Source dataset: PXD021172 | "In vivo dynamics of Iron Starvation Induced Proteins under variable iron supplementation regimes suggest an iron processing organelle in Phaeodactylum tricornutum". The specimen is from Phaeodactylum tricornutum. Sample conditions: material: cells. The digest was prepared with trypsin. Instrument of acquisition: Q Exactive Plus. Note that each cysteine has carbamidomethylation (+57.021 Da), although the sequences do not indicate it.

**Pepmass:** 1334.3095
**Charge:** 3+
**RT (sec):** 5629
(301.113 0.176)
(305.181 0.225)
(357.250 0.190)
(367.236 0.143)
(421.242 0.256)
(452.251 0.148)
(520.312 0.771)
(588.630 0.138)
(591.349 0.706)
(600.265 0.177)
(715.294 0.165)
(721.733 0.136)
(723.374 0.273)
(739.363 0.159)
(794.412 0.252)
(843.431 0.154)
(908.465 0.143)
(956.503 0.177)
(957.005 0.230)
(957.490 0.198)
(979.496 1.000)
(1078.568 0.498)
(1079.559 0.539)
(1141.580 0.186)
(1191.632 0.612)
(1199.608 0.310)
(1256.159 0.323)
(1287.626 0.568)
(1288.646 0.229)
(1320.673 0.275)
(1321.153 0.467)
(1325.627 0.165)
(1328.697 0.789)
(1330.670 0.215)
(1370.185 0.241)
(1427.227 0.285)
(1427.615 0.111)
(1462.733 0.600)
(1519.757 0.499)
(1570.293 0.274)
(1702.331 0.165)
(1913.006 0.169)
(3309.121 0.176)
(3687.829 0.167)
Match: AEVDGQDFTNANVELDANNAGADLN[Deamidated]IHLVANAGSAFSVR
Confidence: more likely than not, 65%
Close rivals: AEVDGQDFTNANVELDANN[Deamidated]AGADLNIHLVANAGSAFSVR (less likely, 5%); AEVDGQDFTNANVELDAN[Deamidated]NAGADLNIHLVANAGSAFSVR (less likely, 5%); another sequence or form (less likely, 25%)
The site of the modification is ambiguous.
Observed mass: 3999.907 Da
Identified fragments (best match):
723.374 → y7+
794.412 → y8+
908.465 → y9+
979.496 → y10+
1078.568 → y11+
1191.632 → y12+
1328.697 → y13+
1913.006 → y19+
957.005 → y19++
1199.608 → y24++
1320.673 → y26++
1370.185 → y27++
1427.227 → y28++
1462.733 → y29++
1519.757 → y30++
1570.293 → y31++
600.265 → b6+
715.294 → b7+
301.113 → DGQ internal